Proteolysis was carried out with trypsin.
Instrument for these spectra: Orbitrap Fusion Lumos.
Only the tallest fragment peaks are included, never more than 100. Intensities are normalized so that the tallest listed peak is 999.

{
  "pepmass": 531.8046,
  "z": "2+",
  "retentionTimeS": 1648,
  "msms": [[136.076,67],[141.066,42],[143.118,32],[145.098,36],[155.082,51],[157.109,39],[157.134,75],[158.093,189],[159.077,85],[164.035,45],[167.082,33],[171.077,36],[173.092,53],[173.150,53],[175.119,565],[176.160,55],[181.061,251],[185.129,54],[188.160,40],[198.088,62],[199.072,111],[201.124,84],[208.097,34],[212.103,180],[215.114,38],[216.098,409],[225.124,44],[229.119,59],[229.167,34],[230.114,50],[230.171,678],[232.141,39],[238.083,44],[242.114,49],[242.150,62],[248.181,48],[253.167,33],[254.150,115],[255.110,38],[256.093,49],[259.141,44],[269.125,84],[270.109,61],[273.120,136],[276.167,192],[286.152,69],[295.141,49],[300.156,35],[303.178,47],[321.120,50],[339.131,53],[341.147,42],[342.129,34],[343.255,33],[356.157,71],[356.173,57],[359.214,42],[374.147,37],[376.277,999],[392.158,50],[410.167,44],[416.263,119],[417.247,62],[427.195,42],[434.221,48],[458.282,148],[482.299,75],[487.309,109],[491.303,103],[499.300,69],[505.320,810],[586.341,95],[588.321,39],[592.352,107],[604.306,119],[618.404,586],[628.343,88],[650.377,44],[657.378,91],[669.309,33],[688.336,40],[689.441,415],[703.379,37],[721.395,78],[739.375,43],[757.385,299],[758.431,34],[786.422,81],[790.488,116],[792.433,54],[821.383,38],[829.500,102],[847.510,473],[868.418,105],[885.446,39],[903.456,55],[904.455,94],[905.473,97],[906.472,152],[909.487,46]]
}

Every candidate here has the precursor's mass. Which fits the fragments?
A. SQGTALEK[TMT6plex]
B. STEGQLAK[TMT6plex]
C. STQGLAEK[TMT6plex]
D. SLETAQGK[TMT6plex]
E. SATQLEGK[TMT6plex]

Choice A, SQGTALEK[TMT6plex]. Matched ions (b and y): 8 for A, 1 for B, 3 for C, 2 for D and 2 for E.

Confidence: almost certain
Annotated peaks:
376.277  y1
505.320  y2
618.404  y3
689.441  y4
790.488  y5
847.510  y6
216.098  b2
273.120  b3
487.309  y2-H2O
829.500  y6-H2O
198.088  b2-H2O
199.072  b2-NH3
255.110  b3-H2O
256.093  b3-NH3
356.157  b4-H2O
427.195  b5-H2O
212.103  internal GTA-H2O
230.114  internal GTA
230.171  cleaved tag